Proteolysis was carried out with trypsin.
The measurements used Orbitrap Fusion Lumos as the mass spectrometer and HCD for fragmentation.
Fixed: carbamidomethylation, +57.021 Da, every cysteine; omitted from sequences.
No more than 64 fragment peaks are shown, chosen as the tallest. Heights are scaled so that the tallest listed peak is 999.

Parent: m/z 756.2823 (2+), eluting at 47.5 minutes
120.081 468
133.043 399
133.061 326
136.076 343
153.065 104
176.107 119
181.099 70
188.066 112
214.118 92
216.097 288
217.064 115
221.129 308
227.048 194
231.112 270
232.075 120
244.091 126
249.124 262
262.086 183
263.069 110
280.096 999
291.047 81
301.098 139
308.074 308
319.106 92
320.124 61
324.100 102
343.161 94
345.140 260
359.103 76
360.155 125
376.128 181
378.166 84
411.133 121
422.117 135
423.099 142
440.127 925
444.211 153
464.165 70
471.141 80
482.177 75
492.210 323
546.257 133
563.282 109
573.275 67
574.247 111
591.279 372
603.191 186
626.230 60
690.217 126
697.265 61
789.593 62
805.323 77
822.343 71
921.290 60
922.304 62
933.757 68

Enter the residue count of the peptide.
12 residues in total.

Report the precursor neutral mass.
With 1.00728 as the proton mass, (m/z − 1.00728) × 2 = 1510.550 Da.

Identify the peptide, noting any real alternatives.
- FTENVCASYCM[Oxidation]N [0.99]

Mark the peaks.
133.061	y1+ +N
280.096	y2+ +M[Oxidation]
440.127	y3+ +C
603.191	y4+ +Y
690.217	y5+ +S
921.290	y7+ +CA
249.124	b2+ +FT
378.166	b3+ +E
492.210	b4+ +N
591.279	b5+ +V
822.343	b7+ +CA
216.097	y2-CH4SO+
262.086	y2-H2O+
263.069	y2-NH3+
376.128	y3-CH4SO+
422.117	y3-H2O+
423.099	y3-NH3+
697.265	y6-CH4SO+
231.112	b2-H2O+
360.155	b3-H2O+
574.247	b5-NH3+
805.323	b7-NH3+
221.129	a2+
563.282	a5+
214.118	internal NV
232.075	internal CA
244.091	internal EN
301.098	internal CAS-H2O
308.074	internal CM[Oxidation]
319.106	internal CAS
324.100	internal YC
343.161	internal ENV
345.140	internal TEN
411.133	internal SYC
444.211	internal TENV
471.141	internal YCM[Oxidation]
120.081	immonium F
133.043	immonium C(cam)
136.076	immonium Y

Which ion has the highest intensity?
That's y2+ at m/z 280.096, in other words the last 2 residues (MN), charge 1+.

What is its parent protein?
Merozoite surface protein MSA180 (PF3D7_1014100, Q8IJQ4), residues 564 to 575.

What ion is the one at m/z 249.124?
For m/z 249.124, the assignment is b2+: the first 2 residues (FT), charge 1+.

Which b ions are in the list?
b2, b3, b4, b5 and b7.